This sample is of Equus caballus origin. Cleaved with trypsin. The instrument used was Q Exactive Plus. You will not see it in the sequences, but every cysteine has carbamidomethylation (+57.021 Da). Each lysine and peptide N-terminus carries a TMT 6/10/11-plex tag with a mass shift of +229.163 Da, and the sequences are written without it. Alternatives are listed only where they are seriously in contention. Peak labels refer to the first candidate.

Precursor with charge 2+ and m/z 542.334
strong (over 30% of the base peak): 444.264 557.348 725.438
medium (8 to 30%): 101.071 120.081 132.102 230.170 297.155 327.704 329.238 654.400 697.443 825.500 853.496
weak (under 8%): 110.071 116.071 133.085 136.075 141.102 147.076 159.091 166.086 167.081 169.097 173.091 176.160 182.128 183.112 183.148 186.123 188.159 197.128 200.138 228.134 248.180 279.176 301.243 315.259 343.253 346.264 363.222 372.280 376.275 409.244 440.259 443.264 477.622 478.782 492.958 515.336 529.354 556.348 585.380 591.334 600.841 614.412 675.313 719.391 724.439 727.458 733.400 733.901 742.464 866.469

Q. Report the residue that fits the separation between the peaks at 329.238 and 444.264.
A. A residue mass of 115.027, that of aspartate (D), matches the observed gap of 115.026.

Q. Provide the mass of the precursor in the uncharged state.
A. First m/z − 1.00728, then × 2: 1082.653 Da.

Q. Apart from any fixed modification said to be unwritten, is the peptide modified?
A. Negative.

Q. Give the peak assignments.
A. 132.102 [y1 +L] | 329.238 [b1 +V] | 444.264 [b2 +D] | 557.348 [b3 +L] | 654.400 [b4 +P] | 725.438 [b5 +A] | 853.496 [b6 +Q] | 301.243 [a1] | 529.354 [a3] | 697.443 [a5] | 825.500 [a6] | 141.102 [int. PA-28] | 169.097 [int. PA] | 200.138 [int. QV-28] | 228.134 [int. QV] | 297.155 [int. PAQ] | 101.071 [imm(Q)] | 230.170 [tag ion]

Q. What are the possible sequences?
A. VDLPAQVL (confidence 0.99)